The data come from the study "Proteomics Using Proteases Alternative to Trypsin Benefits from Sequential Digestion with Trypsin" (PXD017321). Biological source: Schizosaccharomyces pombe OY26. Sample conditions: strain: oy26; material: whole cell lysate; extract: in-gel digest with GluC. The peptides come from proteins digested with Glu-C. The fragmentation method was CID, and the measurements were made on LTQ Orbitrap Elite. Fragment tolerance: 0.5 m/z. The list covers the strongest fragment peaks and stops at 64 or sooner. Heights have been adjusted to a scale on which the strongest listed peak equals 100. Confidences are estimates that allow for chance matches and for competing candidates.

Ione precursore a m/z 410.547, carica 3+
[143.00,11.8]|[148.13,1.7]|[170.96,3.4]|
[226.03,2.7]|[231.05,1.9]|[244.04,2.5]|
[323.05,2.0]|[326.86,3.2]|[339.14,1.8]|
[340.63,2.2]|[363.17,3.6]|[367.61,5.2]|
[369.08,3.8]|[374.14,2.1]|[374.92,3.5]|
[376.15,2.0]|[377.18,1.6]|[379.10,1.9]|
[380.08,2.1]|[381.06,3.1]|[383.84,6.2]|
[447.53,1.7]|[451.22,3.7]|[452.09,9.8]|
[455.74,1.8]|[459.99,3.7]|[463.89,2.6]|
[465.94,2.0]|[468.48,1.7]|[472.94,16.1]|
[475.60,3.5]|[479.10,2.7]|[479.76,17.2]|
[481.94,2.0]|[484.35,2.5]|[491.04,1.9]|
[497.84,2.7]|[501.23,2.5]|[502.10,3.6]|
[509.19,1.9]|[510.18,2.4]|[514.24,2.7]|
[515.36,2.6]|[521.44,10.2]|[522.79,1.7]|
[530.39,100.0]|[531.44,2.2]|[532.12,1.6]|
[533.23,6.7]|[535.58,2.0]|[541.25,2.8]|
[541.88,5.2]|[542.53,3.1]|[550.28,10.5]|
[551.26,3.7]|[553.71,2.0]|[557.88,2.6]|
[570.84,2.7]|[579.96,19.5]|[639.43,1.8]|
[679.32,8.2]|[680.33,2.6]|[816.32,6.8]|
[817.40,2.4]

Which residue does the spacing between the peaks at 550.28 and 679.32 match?
With a residue mass of 129.04, glutamate (E) matches the gap of 129.04.

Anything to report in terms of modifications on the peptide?
No, none.

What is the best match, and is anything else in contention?
AVDKHEVRFE [99%]

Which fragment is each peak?
a2 (143.00), y3 (451.22), y7++ (472.94), y8-H2O++ (521.44), y8++ (530.39), b9++ (541.88), y4 (550.28), y9++ (579.96), y5 (679.32), y6 (816.32), y6 M+1 (817.40)